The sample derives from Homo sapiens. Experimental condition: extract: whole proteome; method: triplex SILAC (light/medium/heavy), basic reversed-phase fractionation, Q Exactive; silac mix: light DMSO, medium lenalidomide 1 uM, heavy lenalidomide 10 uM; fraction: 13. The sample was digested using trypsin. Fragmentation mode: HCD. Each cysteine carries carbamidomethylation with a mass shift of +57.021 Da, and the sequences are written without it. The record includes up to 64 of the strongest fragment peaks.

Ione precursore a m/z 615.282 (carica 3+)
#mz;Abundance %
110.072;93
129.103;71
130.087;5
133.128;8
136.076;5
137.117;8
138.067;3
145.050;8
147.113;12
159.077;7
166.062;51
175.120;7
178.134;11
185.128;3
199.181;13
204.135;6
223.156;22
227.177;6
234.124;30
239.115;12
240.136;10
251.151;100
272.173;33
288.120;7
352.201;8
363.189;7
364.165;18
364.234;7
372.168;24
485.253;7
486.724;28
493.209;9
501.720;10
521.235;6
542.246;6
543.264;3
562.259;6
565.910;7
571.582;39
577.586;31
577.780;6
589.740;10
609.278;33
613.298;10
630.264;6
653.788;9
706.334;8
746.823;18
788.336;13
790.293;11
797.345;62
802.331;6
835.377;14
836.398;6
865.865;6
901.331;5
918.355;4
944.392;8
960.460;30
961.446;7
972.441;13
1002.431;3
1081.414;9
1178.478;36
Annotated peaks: H immonium = 110.072; y1-H2O = 129.103; y1-NH3 = 130.087; Y immonium = 136.076; y1 = 147.113; int. TG = 159.077; y2 = 204.135; a2 = 223.156; int. HT = 239.115; b2 = 251.151; int. TGE = 288.120; b3 = 352.201; y3 = 364.165; y4 = 493.209; y14^3 = 577.586; y9^2 = 589.740; precursor-H2O^3 = 609.278; y5 = 630.264; y10^2 = 653.788; y12^2 = 746.823; y13-H2O^2 = 788.336; y6 = 790.293; y13^2 = 797.345; y14^2 = 865.865; y7-NH3 = 901.331; y7 = 918.355; y8 = 1081.414; y9 = 1178.478
Peptide: IHTGEKPYQCHECGK
Conf.: 0.99
Mods: only the fixed ones
Elemental formula: C77H118N24O25S2
Calculated mass: 1842.8141 Da
Cleavages seen: 13 of 14
Protein match: Zinc finger protein 184 (ZNF184, Q99676)